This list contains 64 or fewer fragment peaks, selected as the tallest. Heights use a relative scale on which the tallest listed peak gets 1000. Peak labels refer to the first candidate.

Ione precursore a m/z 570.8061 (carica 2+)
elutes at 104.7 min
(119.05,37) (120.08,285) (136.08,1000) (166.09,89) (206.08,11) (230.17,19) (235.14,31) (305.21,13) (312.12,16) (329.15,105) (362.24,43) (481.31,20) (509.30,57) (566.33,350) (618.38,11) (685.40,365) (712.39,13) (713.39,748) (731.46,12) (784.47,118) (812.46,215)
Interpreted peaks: 166.09 (y1 +F), 329.15 (y2 +Y), 362.24 (b1 +(tmtpro)-G), 509.30 (b2 +F), 566.33 (b3 +G), 713.39 (b4 +F), 812.46 (b5 +V), 481.31 (a2), 685.40 (a4), 784.47 (a5), 120.08 (imm(F)), 136.08 (imm(Y)), 305.21 (tag ion)
Candidate: (tmtpro)-GFGFVYF - confident
Mods: a TMTpro tag on the N-terminus
Calculated monoisotopic mass: 1139.5976 Da
Backbone bonds with an ion: 6 of 6
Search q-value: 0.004
Species: Rattus norvegicus
Peptide ends: one end was not made by the enzyme
Residues whose order the peaks leave open: none

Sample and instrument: Sample from Rattus norvegicus. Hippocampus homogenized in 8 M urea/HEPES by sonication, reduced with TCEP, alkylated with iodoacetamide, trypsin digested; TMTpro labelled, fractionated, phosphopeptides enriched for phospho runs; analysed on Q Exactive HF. Conditions of this sample: material: hippocampus; time: young adult (8 weeks old at start); tmt mix: ethanol gavage and water gavage rats; fraction: 18. Proteins were subjected to digestion with trypsin. Instrument used: Q Exactive HF.